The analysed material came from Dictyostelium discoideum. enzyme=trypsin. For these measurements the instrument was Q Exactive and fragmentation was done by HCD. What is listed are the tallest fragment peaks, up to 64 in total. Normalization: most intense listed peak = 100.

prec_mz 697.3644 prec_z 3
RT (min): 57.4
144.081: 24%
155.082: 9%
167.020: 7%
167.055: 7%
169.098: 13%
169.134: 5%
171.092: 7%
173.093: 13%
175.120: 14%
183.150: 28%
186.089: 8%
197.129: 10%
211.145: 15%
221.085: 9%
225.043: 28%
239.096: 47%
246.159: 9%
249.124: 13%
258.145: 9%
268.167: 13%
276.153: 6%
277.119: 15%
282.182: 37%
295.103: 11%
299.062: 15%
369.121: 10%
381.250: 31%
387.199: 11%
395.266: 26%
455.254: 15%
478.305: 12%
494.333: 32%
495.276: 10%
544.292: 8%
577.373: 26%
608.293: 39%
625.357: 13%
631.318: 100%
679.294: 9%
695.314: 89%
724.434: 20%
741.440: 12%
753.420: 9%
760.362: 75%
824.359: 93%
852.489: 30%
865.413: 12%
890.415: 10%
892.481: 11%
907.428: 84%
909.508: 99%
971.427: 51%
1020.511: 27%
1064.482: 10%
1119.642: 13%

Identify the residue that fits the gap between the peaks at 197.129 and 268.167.
The peaks are 71.038 apart, matching alanine (A) with residue mass 71.037.

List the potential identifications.
VPALLTEQGPLFESNTM(ox)AR, 98%

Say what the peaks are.
- 175.120: y1
- 246.159: y2
- 608.293: y5
- 695.314: y6
- 824.359: y7
- 971.427: y8
- 197.129: b2
- 268.167: b3
- 381.250: b4
- 494.333: b5
- 724.434: b7
- 852.489: b8
- 909.508: b9
- 1119.642: b11
- 631.318: y6-64
- 760.362: y7-64
- 907.428: y8-64
- 1020.511: y9-64
- 577.373: b6-18
- 892.481: b9-17
- 169.134: a2
- 155.082: internal-GP
- 169.098: internal-PA
- 183.150: internal-PL-28
- 186.089: internal-QG
- 211.145: internal-PL
- 249.124: internal-FE-28
- 277.119: internal-FE
- 282.182: internal-PAL
- 395.266: internal-PALL
- 625.357: internal-PALLTE

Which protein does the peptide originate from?
Glutathione S-transferase domain-containing protein (efa1G, B0G141), residues 53 to 71.

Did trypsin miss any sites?
It has none.

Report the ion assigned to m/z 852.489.
Assignment for m/z 852.489: b8, i.e. the first 8 residues (VPALLTEQ), charge 1+.

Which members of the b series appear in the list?
b2, b3, b4, b5, b7, b8, b9 and b11.